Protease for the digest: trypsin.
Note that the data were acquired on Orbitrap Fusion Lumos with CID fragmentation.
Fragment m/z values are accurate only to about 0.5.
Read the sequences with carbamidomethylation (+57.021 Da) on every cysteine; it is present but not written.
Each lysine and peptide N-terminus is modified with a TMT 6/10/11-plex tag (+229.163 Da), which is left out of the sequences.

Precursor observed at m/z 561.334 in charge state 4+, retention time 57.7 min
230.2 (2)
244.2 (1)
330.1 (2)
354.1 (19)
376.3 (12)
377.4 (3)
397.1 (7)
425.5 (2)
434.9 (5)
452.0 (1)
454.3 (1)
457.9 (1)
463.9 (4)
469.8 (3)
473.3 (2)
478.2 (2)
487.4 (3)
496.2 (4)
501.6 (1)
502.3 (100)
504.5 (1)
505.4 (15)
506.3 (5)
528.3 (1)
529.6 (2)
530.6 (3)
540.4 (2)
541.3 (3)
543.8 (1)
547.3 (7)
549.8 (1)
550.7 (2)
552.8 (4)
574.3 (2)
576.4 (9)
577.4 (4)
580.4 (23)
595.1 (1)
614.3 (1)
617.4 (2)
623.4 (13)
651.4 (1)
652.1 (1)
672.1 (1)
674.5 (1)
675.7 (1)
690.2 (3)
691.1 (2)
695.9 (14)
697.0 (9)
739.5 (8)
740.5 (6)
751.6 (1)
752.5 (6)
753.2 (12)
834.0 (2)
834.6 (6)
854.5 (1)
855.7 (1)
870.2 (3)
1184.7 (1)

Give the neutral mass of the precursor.
With 1.00728 as the proton mass, (m/z − 1.00728) × 4 = 2241.307 Da.

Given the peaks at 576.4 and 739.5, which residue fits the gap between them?
The separation is 163.1, consistent with tyrosine (Y) at residue mass 163.1.

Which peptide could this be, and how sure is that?
KKDELSDYAEK
How sure: 99%

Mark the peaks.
{"b7 3+": 502.3, "b9 3+": 580.4, "y2": 505.4, "b10 3+": 623.4, "y1": 376.3, "y3": 576.4, "y4": 739.5, "b7 2+": 752.5, "y2 M+1": 506.3, "y10 3+": 552.8, "y3 M+1": 577.4, "b3 2+": 530.6, "y1 M+1": 377.4, "y2-H2O": 487.4}

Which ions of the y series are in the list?
y1, y2, y3, y4 and y10.

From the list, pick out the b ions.
b3, b7, b9 and b10.

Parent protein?
Transcriptional regulator ATRX (ATRX, P46100), residues 1056 to 1066.

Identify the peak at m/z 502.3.
The annotation at m/z 502.3 is b7 3+, which stands for the first 7 residues (KKDELSD), charge 3+.